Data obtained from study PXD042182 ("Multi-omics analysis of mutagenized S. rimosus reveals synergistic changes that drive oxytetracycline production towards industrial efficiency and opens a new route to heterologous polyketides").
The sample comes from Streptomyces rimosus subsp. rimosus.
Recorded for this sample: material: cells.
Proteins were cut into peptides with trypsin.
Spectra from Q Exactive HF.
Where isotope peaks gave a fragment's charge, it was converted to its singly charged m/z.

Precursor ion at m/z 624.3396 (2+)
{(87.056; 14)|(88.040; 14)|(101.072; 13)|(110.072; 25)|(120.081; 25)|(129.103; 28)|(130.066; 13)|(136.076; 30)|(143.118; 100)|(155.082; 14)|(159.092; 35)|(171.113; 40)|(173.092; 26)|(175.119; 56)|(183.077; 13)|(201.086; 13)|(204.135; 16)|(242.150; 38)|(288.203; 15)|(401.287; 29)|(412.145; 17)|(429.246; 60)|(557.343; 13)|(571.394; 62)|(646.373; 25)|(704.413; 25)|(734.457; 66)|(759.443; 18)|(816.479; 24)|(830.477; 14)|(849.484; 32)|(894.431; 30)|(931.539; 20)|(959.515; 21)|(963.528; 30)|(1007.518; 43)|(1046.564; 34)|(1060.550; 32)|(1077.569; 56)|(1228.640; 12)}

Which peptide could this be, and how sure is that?
AVNNDYGILLR, 0.99

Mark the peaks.
143.118 is a2, 734.457 is y6, 571.394 is y5, 175.119 is y1, 1077.569 is y9, 171.113 is b2, 849.484 is y7, 1060.550 is y9-NH3, 963.528 is y8, 136.076 is imm(Y), 401.287 is y3, 288.203 is y2, 87.056 is imm(N), 88.040 is imm(D)